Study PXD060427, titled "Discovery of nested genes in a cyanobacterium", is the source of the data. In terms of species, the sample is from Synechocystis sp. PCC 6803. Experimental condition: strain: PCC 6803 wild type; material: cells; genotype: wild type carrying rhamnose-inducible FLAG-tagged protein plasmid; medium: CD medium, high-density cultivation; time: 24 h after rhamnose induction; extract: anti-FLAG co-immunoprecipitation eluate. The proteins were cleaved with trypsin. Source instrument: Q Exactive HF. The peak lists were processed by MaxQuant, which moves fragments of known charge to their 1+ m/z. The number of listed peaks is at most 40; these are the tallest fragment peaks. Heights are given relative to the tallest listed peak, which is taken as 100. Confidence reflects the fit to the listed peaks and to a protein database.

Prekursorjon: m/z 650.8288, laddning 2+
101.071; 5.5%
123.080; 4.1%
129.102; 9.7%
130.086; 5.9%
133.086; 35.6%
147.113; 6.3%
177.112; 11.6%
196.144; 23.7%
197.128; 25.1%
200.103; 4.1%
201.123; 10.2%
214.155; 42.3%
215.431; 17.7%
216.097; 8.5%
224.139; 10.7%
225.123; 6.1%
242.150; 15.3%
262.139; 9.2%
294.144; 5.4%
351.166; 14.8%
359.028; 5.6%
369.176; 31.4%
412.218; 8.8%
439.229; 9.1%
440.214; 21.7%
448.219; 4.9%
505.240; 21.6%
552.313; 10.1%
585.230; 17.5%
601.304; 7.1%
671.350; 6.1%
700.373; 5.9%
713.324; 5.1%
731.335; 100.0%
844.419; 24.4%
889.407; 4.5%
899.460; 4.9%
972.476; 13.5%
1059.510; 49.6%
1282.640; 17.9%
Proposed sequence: QLSGALPEGWDK
Probability correct: 0.99
Monoisotopic mass: 1299.6459 Da | Precursor error: -2.2 ppm | Matched intensity: 68% | Bond coverage: 8 of 11 | Order not fixed by the main ion series: Q1-L2, G4-A5, P7-E8
Peak annotations: 731.335 [y6] | 1059.510 [y10] | 214.155 [a2] | 369.176 [b4-NH3] | 844.419 [y7] | 440.214 [b5-NH3] | 505.240 [y4] | 585.230 [internal-PEGWD] | 242.150 [b2] | 972.476 [y9] | 224.139 [b2-H2O] | 201.123 [internal-LS] | 552.313 [b6-H2O] | 129.102 [y1-H2O] | 262.139 [y2] | 439.229 [b5-H2O] | 216.097 [internal-SGA] | 147.113 [y1] | 225.123 [b2-NH3] | 130.086 [y1-NH3] | 101.071 [a1] | 713.324 [y6-H2O] | 448.219 [y3]